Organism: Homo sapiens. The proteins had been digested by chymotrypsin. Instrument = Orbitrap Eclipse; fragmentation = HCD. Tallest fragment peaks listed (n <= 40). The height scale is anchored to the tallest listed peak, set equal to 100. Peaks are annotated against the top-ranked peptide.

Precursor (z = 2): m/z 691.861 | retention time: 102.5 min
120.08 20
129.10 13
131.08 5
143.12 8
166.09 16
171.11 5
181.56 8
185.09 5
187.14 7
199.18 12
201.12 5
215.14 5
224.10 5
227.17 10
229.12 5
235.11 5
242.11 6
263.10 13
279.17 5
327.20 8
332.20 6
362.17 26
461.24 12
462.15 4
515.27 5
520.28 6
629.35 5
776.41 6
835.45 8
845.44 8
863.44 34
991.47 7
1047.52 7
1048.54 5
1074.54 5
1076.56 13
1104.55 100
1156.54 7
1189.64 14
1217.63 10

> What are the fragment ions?
y1 at 166.09; y2 at 279.17; y5 at 520.28; y10 at 1156.54; b2 at 227.17; b5 at 629.35; b6 at 776.41; b7 at 863.44; b9 at 1047.52; b10 at 1104.55; b11 at 1217.63; b7-H2O at 845.44; a2 at 199.18; a7 at 835.45; a10 at 1076.56; a11 at 1189.64; internal GI-CO at 143.12; internal GI at 171.11; internal SP at 185.09; internal PSG-H2O at 224.10; internal FS at 235.11; internal PSG at 242.11; internal DF at 263.10; imm(F) at 120.08

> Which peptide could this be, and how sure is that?
ILMRDFSPSGIF
Confidence: very high

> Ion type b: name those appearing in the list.
b2, b5, b6, b7, b9, b10 and b11.

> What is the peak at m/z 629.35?
The signal at m/z 629.35 is annotated b5: the first 5 residues (ILMRD), charge 1+.

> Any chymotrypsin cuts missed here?
2 altogether: after L2 and F6.